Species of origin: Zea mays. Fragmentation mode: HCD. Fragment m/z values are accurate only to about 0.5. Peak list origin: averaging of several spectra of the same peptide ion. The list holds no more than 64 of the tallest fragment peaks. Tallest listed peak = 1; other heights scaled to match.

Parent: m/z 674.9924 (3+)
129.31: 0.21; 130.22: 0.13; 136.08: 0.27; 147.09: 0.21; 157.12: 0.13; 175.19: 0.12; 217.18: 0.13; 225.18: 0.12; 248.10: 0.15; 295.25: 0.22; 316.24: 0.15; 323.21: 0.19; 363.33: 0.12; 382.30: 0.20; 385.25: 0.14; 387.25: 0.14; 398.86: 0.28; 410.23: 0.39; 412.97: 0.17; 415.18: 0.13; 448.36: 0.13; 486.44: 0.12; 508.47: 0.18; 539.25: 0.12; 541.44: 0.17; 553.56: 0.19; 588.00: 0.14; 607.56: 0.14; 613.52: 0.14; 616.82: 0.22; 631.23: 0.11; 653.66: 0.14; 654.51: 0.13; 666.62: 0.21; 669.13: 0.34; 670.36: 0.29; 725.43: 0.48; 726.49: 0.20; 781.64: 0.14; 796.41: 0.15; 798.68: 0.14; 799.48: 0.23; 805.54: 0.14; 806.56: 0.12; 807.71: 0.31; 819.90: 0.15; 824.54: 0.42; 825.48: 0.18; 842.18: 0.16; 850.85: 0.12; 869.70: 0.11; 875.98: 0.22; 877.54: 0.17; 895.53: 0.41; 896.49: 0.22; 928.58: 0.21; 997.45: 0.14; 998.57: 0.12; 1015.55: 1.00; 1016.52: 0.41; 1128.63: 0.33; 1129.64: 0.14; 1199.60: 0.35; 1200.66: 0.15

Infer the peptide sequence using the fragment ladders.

In neutral form, the 3+ precursor at m/z 674.9924 has a mass of 2021.955 Da.

Series: y; read from: C-terminus; start: water plus a proton (19.018):
y1 147.09: +128.07 = K/Q
y2 248.10: +101.01 = T
y3 385.25: +137.15 = H
y4 541.44: +156.19 = R
y5 670.36: +128.92 = E
y6 799.48: +129.12 = E
y7 928.58: +129.10 = E
y8 1015.55: +86.97 = S
y9 1128.63: +113.08 = L/I
y10 1199.60: +70.97 = A
Last y -> MH+ (whole peptide): 823.36 = an open gap

The b ions, taken from the N-terminus, build up from a proton (1.007):
b? 323.21: +322.20 = an open gap
b? 410.23: +87.02 = S
b? 725.43: +315.20 = a gap (could be E + W, in either order)
b? 824.54: +99.11 = V
b? 895.53: +70.99 = A

Result: [322.20]S[315.20]VALSEEERHT(K/Q), incomplete where a mass is shown. I and L are not distinguished.

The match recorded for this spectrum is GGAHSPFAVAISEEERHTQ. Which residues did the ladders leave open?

322.20 Da is GGAH, whose residues add up to 322.139.
315.20 Da is PFA, whose residues add up to 315.158.
Its calculated mass is 2021.956 Da, and the precursor gives 2021.955.

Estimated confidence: high
Marked peaks: 147.09: y1 | 248.10: y2 | 385.25: y3 | 541.44: y4 | 670.36: y5 | 799.48: y6 | 928.58: y7 | 1015.55: y8 | 508.47: y8++ | 1128.63: y9 | 1199.60: y10 | 807.71: y14++ | 323.21: b4 | 410.23: b5 | 725.43: b8 | 363.33: b8++ | 824.54: b9 | 412.97: b9++ | 895.53: b10 | 448.36: b10++ | 819.90: b16++ | 842.18: y15-H2O++ | 877.54: b10-H2O | 295.25: a4 | 382.30: a5 | 669.13: parent-H2O+++ | 726.49: b8 iso1 | 825.48: b9 iso1 | 896.49: b10 iso1 | 1016.52: y8 iso1 | 1129.64: y9 iso1 | 1200.66: y10 iso1